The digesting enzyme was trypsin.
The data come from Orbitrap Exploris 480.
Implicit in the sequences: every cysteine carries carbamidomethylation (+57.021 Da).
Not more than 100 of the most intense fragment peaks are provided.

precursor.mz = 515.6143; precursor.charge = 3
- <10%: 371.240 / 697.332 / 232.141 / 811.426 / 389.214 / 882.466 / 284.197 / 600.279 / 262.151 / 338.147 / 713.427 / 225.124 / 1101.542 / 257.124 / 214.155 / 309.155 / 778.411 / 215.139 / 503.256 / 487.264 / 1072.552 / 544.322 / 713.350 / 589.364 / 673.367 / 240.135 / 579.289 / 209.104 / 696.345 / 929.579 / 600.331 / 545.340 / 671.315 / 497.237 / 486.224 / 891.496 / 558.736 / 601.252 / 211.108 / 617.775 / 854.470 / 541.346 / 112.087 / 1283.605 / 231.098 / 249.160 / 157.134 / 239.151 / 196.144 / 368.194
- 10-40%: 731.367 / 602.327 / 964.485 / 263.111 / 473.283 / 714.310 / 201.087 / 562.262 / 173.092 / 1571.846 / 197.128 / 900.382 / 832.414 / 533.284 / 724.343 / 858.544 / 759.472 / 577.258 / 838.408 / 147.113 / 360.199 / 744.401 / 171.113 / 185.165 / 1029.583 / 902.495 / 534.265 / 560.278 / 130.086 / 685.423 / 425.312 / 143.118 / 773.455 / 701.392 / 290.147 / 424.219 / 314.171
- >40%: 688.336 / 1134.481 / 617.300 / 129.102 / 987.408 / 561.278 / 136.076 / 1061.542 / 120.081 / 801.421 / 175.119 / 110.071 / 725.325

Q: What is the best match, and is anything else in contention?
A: KKVDELTEELQGR (confidence 0.99)

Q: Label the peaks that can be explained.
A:
m/z 112.087: immonium R-NH3
m/z 129.102: b2++
m/z 175.119: y1
m/z 232.141: y2
m/z 360.199: y3
m/z 473.283: y4
m/z 600.331: b5
m/z 602.327: y5
m/z 713.350: y6-H2O
m/z 731.367: y6
m/z 832.414: y7
m/z 1072.552: b9
Likely also present: AELVFSGEHGEESR/3 at m/z 516.24, with b2 201.087, y2 262.151, b3 314.171, y5 577.258, y8 900.382, y9 987.408, y10 1134.481